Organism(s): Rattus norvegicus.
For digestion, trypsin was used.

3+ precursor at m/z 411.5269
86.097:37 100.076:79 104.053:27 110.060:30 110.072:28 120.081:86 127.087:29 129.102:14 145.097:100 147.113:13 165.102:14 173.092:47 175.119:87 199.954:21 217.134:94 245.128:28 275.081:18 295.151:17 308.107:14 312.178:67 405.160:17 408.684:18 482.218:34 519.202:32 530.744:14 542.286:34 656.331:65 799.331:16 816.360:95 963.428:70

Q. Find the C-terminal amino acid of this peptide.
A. R, that is, arginine.

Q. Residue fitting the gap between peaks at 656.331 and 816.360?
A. For a gap of 160.029, the match is cysteine (C) with carbamidomethylation, with residue mass 160.031.

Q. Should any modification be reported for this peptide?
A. Yes. The peptide carries the following: carbamidomethylation on C5.

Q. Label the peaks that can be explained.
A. y1 at 175.119, y2 at 312.178, y4 at 542.286, y5 at 656.331, y6 at 816.360, y6^2 at 408.684, y7 at 963.428, y7^2 at 482.218, y8^2 at 530.744, b2 at 173.092, y2-17 at 295.151, y6-17 at 799.331, a2 at 145.097, int. PF-28 at 217.134, int. PF at 245.128, int. C[+57.0215]N at 275.081, int. FC[+57.0215] at 308.107, int. PFC[+57.0215] at 405.160, int. PFC[+57.0215]N at 519.202, immonium M at 104.053, immonium H at 110.072, immonium F at 120.081

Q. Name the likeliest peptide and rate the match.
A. ATPFC[+57.0215]NMVHR
Certainty: near certain